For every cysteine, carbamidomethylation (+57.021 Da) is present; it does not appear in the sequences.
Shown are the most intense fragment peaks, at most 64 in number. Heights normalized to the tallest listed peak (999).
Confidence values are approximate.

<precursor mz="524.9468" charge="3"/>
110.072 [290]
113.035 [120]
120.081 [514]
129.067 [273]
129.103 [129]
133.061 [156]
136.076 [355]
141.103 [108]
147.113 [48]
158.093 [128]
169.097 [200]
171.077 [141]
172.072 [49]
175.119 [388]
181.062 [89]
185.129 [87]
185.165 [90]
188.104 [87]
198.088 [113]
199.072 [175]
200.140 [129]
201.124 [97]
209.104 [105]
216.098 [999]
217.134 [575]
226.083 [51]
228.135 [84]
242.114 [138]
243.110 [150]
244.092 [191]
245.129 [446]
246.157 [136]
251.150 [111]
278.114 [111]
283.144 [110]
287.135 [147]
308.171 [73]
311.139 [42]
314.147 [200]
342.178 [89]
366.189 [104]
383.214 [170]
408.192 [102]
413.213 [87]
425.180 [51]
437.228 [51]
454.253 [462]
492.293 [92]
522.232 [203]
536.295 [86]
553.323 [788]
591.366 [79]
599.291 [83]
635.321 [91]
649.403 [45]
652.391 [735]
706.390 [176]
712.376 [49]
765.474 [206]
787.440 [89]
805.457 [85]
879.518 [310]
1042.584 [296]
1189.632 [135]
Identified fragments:
H immonium	110.072
F immonium	120.081
Y immonium	136.076
int AP-CO	141.103
y1-NH3	158.093
int AP	169.097
y1	175.119
a2	188.104
b2-H2O	198.088
b2-NH3	199.072
int NI-CO	200.140
int AH	209.104
b2	216.098
int PF-CO	217.134
int NI	228.135
int PF	245.129
y2	246.157
int YN	278.114
int FY-CO	283.144
b3	287.135
int VAH	308.171
int FY	311.139
y3-NH3	366.189
y3	383.214
int PFY	408.192
int FYN	425.180
y4-NH3	437.228
y4	454.253
int PFYN	522.232
y5-NH3	536.295
y5	553.323
int PFYNI	635.321
y6	652.391
y7	765.474
y8	879.518
y9	1042.584
Possible sequences: {"TNAPFYNIVVAHAR": "99%"}
Calculated monoisotopic mass: 1571.8209 Da
From protein: Small ribosomal subunit protein bS16m (cyt-21, P08580)
Residues: 13-26
Order not fixed by the main ion series: T1-N2, P4-F5

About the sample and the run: Sample organism: Neurospora crassa. Sample conditions: strain: FGSC 2489; genotype: wild type; medium: Vogel's salts, pre-grown on 2% sucrose; treatment: D-xylose; dose: 2 mM; time: 2 minute. Proteolysis: trypsin. Tandem mass spectra were obtained on Q Exactive.